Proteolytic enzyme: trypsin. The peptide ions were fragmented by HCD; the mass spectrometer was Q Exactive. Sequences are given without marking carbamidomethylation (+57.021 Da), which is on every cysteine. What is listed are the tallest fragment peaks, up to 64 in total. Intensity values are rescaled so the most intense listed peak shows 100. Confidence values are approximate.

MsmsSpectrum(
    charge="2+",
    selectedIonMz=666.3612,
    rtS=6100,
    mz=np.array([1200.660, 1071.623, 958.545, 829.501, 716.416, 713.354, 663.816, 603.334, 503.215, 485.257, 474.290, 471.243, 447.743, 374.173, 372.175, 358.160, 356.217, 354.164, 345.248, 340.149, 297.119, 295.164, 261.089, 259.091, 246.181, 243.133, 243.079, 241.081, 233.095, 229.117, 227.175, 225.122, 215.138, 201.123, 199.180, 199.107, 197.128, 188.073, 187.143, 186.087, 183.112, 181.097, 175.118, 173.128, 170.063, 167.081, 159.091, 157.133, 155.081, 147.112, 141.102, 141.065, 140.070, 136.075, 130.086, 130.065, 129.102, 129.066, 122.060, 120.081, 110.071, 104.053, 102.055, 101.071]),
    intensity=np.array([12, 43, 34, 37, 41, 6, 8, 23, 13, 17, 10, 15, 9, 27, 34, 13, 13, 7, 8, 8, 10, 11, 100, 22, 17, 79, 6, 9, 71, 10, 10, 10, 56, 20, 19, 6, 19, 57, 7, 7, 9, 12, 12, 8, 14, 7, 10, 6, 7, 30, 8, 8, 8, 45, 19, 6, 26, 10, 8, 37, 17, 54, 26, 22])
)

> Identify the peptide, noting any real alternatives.
MELEIIEEVVK
ID confidence: near certain, 99%

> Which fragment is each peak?
147.112 = y1, 246.181 = y2, 345.248 = y3, 474.290 = y4, 603.334 = y5, 716.416 = y6, 829.501 = y7, 958.545 = y8, 1071.623 = y9, 1200.660 = y10, 261.089 = b2, 374.173 = b3, 503.215 = b4, 129.102 = y1-H2O, 130.086 = y1-NH3, 243.079 = b2-H2O, 233.095 = a2, 199.180 = II-CO internal, 201.123 = EV-CO internal, 215.138 = EL-CO internal, 225.122 = EL-H2O internal, 227.175 = II internal, 229.117 = EV internal, 241.081 = EE-H2O internal, 243.133 = EL internal, 259.091 = EE internal, 340.149 = EEV-H2O internal, 354.164 = ELE-H2O internal, 356.217 = LEI internal, 358.160 = EEV internal, 372.175 = ELE internal, 471.243 = IEEV internal, 485.257 = ELEI internal, 102.055 = Imm-E, 104.053 = Imm-M

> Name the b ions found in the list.
b2, b3 and b4.